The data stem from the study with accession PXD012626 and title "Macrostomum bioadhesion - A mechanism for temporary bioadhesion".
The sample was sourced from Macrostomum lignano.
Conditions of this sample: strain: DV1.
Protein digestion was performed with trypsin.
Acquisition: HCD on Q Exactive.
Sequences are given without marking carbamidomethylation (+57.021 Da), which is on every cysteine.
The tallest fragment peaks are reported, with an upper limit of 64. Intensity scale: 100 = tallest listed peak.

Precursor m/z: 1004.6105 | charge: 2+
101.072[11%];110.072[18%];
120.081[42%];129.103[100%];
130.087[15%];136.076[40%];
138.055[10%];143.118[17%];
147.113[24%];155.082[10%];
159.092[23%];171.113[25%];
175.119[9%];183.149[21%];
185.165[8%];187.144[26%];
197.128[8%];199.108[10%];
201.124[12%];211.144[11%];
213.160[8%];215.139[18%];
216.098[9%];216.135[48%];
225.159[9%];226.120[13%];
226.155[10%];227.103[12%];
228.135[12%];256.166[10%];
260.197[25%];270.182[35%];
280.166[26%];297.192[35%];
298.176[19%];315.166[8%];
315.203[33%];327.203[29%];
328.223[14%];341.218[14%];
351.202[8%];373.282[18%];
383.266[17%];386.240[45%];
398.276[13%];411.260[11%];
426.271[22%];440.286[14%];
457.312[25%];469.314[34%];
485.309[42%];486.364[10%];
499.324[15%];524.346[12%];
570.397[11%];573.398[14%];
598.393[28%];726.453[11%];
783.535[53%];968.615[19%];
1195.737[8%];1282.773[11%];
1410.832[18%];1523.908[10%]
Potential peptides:
  SKVAVLGASGGIGQPLSLLLK | confident, 99%
Modified residues: none
Molecular formula: C91H162N24O26
Backbone bonds with an ion: 14 of 20
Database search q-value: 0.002
Stretches of unproven order: S1-K2, G7-A8, G10-I12, G13-Q14, P15-L16
Fragment annotation: y(1) = 147.11, y(2) = 260.20, y(3) = 373.28, y(4) = 486.36, y(5) = 573.40, y(7) = 783.54, y(9) = 968.62, y(12) = 1195.74, y(13) = 1282.77, y(15) = 1410.83, y(16) = 1523.91, b(2) = 216.14, b(3) = 315.20, b(4) = 386.24, b(5) = 485.31, b(6) = 598.39, b(8) = 726.45, y(1)-18 = 129.10, y(1)-17 = 130.09, b(2)-17 = 199.11, b(3)-18 = 297.19, b(3)-17 = 298.18, a(5) = 457.31, a(6) = 570.40, int(GAS) = 216.10, int(GGI) = 228.14, int(VAV) = 270.18, int(SGGI) = 315.17, int(AVLG) = 341.22, int(VAVL) = 383.27, int(KVAV) = 398.28, int(PLSL) = 411.26, int(PLSLL) = 524.35, immonium Q = 101.07